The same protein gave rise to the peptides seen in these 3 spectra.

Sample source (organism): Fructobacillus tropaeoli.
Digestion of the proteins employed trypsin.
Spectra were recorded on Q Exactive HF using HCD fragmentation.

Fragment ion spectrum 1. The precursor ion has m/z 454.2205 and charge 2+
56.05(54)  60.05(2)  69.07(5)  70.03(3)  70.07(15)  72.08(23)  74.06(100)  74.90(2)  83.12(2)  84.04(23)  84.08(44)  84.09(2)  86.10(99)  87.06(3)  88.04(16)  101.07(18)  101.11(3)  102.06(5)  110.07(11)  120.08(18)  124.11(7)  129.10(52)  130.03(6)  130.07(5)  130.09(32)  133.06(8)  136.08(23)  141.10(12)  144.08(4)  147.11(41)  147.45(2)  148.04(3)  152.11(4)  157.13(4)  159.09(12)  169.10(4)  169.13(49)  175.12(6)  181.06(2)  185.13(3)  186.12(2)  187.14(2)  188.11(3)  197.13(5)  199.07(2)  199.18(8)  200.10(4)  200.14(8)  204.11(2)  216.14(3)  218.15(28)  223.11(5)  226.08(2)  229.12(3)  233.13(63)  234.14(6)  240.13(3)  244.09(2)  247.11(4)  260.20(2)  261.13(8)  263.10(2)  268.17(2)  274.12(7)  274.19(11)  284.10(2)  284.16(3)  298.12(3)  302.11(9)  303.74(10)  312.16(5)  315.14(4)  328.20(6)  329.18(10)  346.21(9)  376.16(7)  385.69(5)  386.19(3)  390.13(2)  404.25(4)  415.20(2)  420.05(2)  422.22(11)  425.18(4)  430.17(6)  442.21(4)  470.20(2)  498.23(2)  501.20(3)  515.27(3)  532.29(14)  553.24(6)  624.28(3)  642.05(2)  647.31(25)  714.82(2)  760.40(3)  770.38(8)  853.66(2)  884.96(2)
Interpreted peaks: 147.11 [y1+]; 218.15 [y2+]; 346.21 [y3+]; 532.29 [y4+]; 647.31 [y5+]; 760.40 [y6+]; 261.13 [b2+]; 376.16 [b3+]; 129.10 [y1-H2O+]; 130.09 [y1-NH3+]; 200.14 [y2-H2O+]; 328.20 [y3-H2O+]; 329.18 [y3-NH3+]; 515.27 [y4-NH3+]; 197.13 [b2-CH4SO+]; 312.16 [b3-CH4SO+]; 498.23 [b4-CH4SO+]; 233.13 [a2+]; 422.22 [precursor-CH4SO++]; 415.20 [IDW internal]; 430.17 [DWQ internal]; 84.04 [imm(Q-NH3)]; 84.08 [imm(K-NH3)]; 86.10 [imm(L/I)]; 88.04 [imm(D)]; 101.07 [imm(Q)]; 101.11 [imm(K)]; 159.09 [imm(W)]
Possible sequences:
1. M[Oxidation]IDWQAK (prob. 0.99)

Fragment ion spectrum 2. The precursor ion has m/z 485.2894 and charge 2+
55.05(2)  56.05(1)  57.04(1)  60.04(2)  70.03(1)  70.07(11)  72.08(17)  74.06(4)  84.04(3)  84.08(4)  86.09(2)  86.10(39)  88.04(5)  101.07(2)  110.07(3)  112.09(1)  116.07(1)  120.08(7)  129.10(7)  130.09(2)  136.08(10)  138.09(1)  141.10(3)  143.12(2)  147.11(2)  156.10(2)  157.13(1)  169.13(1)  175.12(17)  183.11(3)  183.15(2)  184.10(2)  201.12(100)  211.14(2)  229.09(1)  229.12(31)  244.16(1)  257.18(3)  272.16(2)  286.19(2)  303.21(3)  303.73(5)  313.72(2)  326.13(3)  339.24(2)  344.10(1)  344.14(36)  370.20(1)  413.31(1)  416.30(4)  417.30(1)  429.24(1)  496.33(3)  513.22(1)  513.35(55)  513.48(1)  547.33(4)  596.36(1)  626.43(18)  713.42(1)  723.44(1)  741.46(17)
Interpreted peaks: 175.12 [y1+]; 303.21 [y2+]; 416.30 [y3+]; 513.35 [y4+]; 257.18 [y4++]; 626.43 [y5+]; 313.72 [y5++]; 741.46 [y6+]; 229.12 [b2+]; 344.14 [b3+]; 286.19 [y2-NH3+]; 496.33 [y4-NH3+]; 723.44 [y6-H2O+]; 326.13 [b3-H2O+]; 88.04 [a1+]; 201.12 [a2+]; 183.15 [LP-CO internal]; 211.14 [LP internal]; 339.24 [PLK internal]; 70.07 [imm(P)]; 84.08 [imm(K-NH3)]; 86.10 [imm(L/I)]; 112.09 [imm(R-NH3)]
Possible sequences:
1. DLDLPLKR (prob. 0.99)

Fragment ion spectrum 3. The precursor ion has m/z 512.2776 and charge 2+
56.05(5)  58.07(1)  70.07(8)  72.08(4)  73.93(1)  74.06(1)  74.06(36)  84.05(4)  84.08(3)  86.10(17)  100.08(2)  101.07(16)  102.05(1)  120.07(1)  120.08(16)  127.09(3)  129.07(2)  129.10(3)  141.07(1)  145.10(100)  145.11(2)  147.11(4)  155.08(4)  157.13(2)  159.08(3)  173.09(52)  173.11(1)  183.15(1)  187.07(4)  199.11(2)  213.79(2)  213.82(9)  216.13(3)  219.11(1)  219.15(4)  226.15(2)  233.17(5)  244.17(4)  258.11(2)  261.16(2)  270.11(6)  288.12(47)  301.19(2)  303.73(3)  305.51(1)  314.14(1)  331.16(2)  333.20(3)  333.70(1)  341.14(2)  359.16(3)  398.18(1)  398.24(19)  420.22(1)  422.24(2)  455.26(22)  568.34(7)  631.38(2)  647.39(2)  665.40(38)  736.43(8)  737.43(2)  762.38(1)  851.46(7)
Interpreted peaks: 147.11 [y1+]; 244.17 [y2+]; 301.19 [y3+]; 398.24 [y4+]; 455.26 [y5+]; 568.34 [y6+]; 665.40 [y7+]; 333.20 [y7++]; 736.43 [y8+]; 851.46 [y9+]; 173.09 [b2+]; 288.12 [b3+]; 359.16 [b4+]; 129.10 [y1-H2O+]; 226.15 [y2-H2O+]; 155.08 [b2-H2O+]; 270.11 [b3-H2O+]; 341.14 [b4-H2O+]; 762.38 [b9-H2O+]; 74.06 [a1+]; 145.10 [a2+]; 331.16 [a4+]; 159.08 [AD-CO internal]; 187.07 [AD internal]; 258.11 [ADA internal]; 422.24 [PLGPG internal]; 70.07 [imm(P)]; 84.08 [imm(K-NH3)]; 86.10 [imm(L/I)]
Possible sequences:
1. TADAPLGPGPK (prob. 0.99)

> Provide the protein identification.
Acetylornithine deacetylase/Succinyl-diaminopimelate desuccinylase or related deacylase (ArgE) (FTRO_0013150, A0A3F3H6M6).

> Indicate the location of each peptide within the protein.
MIDWQAK (1-7), TADAPLGPGPK (35-45), DLDLPLKR (136-143).

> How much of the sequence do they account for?
The peptides cover 26 of the 471 residues, i.e. 6%.